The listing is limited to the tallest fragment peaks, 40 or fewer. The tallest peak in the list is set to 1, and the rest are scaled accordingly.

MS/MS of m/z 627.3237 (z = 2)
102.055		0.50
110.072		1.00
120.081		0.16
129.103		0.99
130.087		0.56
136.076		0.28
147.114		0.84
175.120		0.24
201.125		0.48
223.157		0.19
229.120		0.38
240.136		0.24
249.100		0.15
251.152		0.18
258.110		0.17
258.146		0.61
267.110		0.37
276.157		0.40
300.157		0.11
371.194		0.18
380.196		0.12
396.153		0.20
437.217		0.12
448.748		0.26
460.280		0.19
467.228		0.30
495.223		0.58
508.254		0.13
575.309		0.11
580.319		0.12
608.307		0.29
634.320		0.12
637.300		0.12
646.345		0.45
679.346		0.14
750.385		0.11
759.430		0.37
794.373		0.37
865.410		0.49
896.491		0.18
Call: VEEHIADALEK
How sure: 99%
Also possible: n/a
Modified residues: none; Monoisotopic mass: 1252.6299 Da; Explained intensity: 88%; Cleavages seen: 9 of 10; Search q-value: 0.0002; Measured neutral mass: 1252.633 Da; Residues whose order the peaks leave open: V1-E2
Marked peaks:
102.055 immonium E
110.072 immonium H
129.103 y1-H2O
130.087 y1-NH3
147.114 y1
201.125 a2
223.157 internal-HI-CO
229.120 b2
249.100 internal-EH-H2O
251.152 internal-HI
258.110 internal-ADA
258.146 y2-H2O
267.110 internal-EH
276.157 y2
300.157 internal-IAD
371.194 internal-IADA
380.196 internal-EHI
396.153 internal-EEH
437.217 internal-HIAD
448.748 y8²⁺
460.280 y4
467.228 a4
495.223 b4
575.309 y5
608.307 b5
646.345 y6
679.346 b6
759.430 y7
794.373 b7
865.410 b8
896.491 y8

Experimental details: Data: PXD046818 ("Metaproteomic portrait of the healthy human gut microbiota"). Recorded for this sample: organism: human gut metagenome; material: feces; clinical group: healthy. Proteins were subjected to digestion with trypsin. The peptide ions were fragmented by HCD; the mass spectrometer was orbitrap.